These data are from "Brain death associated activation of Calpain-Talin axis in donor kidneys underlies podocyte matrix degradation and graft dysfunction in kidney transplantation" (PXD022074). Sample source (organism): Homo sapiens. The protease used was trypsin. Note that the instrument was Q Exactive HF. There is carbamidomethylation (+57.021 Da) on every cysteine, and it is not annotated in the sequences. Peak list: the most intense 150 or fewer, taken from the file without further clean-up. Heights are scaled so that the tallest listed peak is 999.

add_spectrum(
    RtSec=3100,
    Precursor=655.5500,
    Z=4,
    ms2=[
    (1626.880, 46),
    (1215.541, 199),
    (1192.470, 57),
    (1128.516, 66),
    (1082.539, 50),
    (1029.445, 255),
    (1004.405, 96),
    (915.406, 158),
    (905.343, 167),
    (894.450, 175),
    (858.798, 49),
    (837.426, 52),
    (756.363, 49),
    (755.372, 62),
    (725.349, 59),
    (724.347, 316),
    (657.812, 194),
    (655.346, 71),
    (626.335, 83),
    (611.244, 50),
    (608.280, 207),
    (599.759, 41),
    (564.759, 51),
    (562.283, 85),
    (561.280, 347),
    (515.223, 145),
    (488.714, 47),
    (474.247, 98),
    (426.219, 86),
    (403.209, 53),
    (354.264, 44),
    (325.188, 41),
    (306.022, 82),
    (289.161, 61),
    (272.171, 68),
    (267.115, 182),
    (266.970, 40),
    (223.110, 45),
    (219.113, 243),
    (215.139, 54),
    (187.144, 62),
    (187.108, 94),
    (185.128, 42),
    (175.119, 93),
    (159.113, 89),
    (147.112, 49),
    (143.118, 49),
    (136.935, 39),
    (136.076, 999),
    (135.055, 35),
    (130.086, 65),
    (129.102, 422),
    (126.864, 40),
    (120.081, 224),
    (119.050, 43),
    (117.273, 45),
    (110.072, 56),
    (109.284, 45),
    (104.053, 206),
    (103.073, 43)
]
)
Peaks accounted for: [(104.05, "Imm-M"), (110.07, "Imm-H"), (136.08, "Imm-Y"), (159.11, "VS-CO internal"), (175.12, "y1"), (187.11, "VS internal"), (267.12, "a2"), (289.16, "y2"), (426.22, "y3"), (515.22, "y8++"), (564.76, "y9++"), (599.76, "y10-NH3++"), (608.28, "y10++"), (626.34, "y5"), (657.81, "y11++"), (755.37, "y6"), (905.34, "b8"), (915.41, "y7"), (1004.41, "b9"), (1029.45, "y8"), (1128.52, "y9"), (1192.47, "b11"), (1215.54, "y10")]
Top candidate: YMN[+0.9840]GHSDVVMGLVSVNCESLHNR (very likely)
Precursor mass error: +1.3 ppm
Backbone bonds with an ion: 13 of 22
From protein: Cystathionine gamma-lyase (CTH, P32929)
Protein positions: 213-235
Taxon: Homo sapiens
Precursor neutral mass: 2618.171 Da
Order not fixed by the main ion series: Y1-V8, M10-G11, S19-L20